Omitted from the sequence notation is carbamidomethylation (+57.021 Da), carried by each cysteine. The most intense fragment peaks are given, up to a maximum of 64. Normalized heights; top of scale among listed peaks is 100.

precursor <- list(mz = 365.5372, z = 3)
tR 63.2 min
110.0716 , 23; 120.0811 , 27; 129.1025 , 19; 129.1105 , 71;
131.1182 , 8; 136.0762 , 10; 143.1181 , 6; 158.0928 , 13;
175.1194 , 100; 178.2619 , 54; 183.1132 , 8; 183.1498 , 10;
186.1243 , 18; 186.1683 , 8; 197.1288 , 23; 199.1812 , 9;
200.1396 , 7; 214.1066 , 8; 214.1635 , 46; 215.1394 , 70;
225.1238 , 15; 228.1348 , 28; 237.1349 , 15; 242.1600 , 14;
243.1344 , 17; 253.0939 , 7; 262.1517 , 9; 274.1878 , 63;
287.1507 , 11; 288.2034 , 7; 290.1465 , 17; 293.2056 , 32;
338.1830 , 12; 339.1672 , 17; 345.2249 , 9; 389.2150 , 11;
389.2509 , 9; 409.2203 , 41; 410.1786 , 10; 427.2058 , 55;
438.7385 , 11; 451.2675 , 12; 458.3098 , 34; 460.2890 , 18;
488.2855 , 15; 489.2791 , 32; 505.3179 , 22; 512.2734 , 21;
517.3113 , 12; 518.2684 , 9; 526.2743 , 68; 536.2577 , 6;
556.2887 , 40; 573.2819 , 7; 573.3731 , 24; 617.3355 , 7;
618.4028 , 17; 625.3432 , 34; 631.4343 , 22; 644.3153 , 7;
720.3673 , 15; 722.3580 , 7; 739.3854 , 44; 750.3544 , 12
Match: LELNVVHDR, firm
Modified residues: none
Molecular formula: C47H79N15O15
Matched intensity: 34%
Cleavages seen: 7 of 8
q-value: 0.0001
Source protein: Ferrodoxin oxidase protein (fixGf, Q2JYE4)
Protein positions: 405-413
Precursor neutral mass: 1093.590 Da
Stretches of unproven order: L1-E2
Peak labels: {"y1": 175.1194, "a2": 215.1394, "y4": 526.2743, "y3": 427.2058, "y6": 739.3854, "y5": 625.3432, "H immonium": 110.0716, "b2": 243.1344, "y2": 290.1465, "b2-H2O": 225.1238, "y1-NH3": 158.0928, "y3-NH3": 410.1786, "y3^2": 214.1066, "y6-NH3": 722.3580}

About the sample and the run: The sample originates from Rhizobium etli CFN 42. The sample: strain: CFN42; material: free-living cells; setting: free-living culture; time: 6 h growth; medium: minimal medium with ammonium chloride and succinate. Proteolysis: trypsin. The instrument was LTQ, and the fragmentation method was HCD.